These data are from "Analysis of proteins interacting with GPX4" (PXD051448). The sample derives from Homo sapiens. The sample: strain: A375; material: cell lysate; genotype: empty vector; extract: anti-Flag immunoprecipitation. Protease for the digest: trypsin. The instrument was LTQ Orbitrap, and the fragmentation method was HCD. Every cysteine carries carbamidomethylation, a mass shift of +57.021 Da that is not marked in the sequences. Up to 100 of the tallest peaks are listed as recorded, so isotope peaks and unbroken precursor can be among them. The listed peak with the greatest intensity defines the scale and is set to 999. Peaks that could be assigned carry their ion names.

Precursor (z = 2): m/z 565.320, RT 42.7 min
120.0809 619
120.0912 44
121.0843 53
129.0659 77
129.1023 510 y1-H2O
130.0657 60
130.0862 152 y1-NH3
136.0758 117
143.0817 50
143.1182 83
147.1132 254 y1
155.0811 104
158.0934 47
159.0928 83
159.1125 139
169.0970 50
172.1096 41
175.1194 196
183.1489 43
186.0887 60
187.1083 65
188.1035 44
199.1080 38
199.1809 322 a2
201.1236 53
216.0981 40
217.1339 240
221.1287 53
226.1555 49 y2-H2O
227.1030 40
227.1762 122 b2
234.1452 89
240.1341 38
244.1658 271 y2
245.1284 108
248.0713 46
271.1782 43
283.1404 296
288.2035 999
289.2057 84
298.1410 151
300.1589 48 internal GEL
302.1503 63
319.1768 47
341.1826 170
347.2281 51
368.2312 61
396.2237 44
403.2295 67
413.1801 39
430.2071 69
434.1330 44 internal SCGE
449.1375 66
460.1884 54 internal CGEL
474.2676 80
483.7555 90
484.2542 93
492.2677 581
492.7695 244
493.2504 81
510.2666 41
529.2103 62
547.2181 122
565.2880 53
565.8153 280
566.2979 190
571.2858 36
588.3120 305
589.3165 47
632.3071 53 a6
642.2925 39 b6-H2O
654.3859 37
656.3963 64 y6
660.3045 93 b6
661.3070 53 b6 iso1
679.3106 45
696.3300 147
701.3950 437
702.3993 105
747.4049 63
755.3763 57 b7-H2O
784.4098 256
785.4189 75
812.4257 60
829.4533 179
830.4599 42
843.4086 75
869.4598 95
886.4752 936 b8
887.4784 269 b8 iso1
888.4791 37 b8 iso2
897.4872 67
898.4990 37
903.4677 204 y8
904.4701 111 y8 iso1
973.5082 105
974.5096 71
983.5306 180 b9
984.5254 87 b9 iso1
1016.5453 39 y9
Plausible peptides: {"ILSCGELIPK": 0.99}
Mods: only the fixed ones; Elemental formula: C50H88N12O15S; Monoisotopic mass: 1128.6213 Da; Explained intensity: 31%; Cleavages seen: 6 of 9; Source protein: Peptidyl-prolyl cis-trans isomerase G (PPIG, Q13427); Residues: 171-180; Neutral mass: 1128.625 Da; Order not fixed by the main ion series: S3-C4, G5-E6
Likely interfering peptide: FPGQLNADLR (2+), giving y1 175.1194, b2 245.1284, y2 288.2035, b3 302.1503, y3 403.2295, b4 430.2071, y4 474.2676, y5 588.3120, y6 701.3950, y7 829.4533, b8 843.4086